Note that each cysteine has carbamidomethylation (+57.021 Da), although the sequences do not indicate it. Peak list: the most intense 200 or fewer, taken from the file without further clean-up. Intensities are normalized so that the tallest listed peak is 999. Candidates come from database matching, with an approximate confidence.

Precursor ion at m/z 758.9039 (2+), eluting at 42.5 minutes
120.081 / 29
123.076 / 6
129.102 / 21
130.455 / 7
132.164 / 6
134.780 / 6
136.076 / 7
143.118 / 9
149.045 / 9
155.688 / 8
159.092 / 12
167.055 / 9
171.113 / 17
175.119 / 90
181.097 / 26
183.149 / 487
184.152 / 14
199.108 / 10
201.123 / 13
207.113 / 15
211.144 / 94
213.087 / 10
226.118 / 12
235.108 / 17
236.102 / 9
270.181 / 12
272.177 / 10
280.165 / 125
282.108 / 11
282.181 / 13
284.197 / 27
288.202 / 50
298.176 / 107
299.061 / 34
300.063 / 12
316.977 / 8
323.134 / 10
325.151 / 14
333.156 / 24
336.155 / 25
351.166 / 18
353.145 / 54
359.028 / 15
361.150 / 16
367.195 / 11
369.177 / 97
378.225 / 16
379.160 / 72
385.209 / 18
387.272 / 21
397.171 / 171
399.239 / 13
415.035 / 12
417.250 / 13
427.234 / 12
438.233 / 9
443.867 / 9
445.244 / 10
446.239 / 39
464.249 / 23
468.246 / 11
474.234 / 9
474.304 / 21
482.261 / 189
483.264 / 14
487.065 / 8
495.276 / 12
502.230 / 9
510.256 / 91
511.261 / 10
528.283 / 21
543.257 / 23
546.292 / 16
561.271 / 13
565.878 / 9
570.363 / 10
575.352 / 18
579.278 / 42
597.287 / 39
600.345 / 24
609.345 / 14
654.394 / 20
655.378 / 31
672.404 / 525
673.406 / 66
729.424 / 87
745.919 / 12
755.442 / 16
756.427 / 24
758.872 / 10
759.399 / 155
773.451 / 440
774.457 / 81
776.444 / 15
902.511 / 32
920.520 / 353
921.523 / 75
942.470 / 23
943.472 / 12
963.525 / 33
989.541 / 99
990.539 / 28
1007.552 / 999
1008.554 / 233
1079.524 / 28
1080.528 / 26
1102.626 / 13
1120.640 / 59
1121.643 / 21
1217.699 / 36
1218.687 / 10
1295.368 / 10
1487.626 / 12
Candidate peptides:
- [-17.0265]-QSTPISFTPTSVLR (99%)
Mods: cyclisation to pyroglutamate on the N-terminus; Calculated monoisotopic mass: 1515.7933 Da; Mass error: -0.0 ppm; Bonds covered: 11 of 13
Peak identities: 175.119 y1; 288.202 y2; 387.272 y3; 474.304 y4; 575.352 y5; 672.404 y6; 773.451 y7; 920.520 y8; 1007.552 y9; 1120.640 y10; 1217.699 y11; 609.345 y11(2+); 397.171 b4; 510.256 b5; 597.287 b6; 654.394 y6-H2O; 655.378 y6-NH3; 755.442 y7-H2O; 756.427 y7-NH3; 378.225 y7-H2O(2+); 902.511 y8-H2O; 989.541 y9-H2O; 495.276 y9-H2O(2+); 1102.626 y10-H2O; 600.345 y11-H2O(2+); 282.108 b3-H2O; 379.160 b4-H2O; 579.278 b6-H2O; 369.177 a4; 482.261 a5; 171.113 int TP-CO; 181.097 int TP-H2O; 183.149 int PI-CO; 199.108 int TP; 201.123 int IS; 207.113 int SF-CO; 211.144 int PI; 235.108 int SF; 280.165 int PIS-H2O; 298.176 int PIS; 336.155 int SFT; 385.209 int PTSV; 445.244 int PISF; 546.292 int PISFT; 120.081 F immonium; 184.152 int PI-CO M+1; 483.264 a5 M+1; 511.261 b5 M+1; 673.406 y6 M+1; 774.457 y7 M+1; 921.523 y8 M+1; 990.539 y9-H2O M+1; 1008.554 y9 M+1; 1121.643 y10 M+1

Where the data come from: The digest was prepared with trypsin. Measured on Orbitrap Fusion.